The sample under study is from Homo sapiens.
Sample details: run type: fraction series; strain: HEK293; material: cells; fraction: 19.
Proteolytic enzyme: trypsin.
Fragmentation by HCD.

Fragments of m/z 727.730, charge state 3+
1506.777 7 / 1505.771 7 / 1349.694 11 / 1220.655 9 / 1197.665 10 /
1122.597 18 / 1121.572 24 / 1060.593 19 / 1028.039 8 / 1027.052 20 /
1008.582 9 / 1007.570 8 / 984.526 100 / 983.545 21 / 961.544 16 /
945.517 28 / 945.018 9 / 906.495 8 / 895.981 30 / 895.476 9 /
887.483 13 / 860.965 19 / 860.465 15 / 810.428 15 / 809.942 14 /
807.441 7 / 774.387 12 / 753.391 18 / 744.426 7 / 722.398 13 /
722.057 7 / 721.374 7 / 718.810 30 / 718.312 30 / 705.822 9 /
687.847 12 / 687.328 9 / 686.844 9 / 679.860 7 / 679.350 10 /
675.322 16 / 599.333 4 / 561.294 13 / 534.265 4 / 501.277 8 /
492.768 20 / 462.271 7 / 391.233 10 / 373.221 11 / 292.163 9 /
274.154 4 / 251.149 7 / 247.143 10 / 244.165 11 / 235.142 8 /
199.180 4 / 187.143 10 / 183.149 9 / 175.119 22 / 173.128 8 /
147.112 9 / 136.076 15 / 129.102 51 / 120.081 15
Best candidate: KYVATLGVEVHPLVFHTN(+0.98)R, 99%
Monoisotopic mass: 2180.1742 Da; Matched intensity: 59%; Cleavages seen: 14 of 18; Organism: Homo sapiens; Neutral mass: 2180.168 Da; Order not shown by the fragments: G7-V8, F15-N18
Ions assigned:
175.12	y1
675.32	y5
774.39	y6
887.48	y7
984.53	y8
492.77	y8^2+
1121.57	y9
561.29	y9^2+
1220.66	y10
1349.69	y11
1505.77	y13
753.39	y13^2+
809.94	y14^2+
860.47	y15^2+
895.98	y16^2+
945.52	y17^2+
1027.05	y18^2+
292.16	b2
391.23	b3
462.27	b4
961.54	b9
1060.59	b10
1197.67	b11
599.33	b11^2+
274.15	b2-H2O
373.22	b3-H2O
722.06	prec-NH3^3+
247.14	VF internal
120.08	imm F
136.08	imm Y
722.40	prec-NH3^3+ 13C
860.97	y15^2+ 13C
1506.78	y13 13C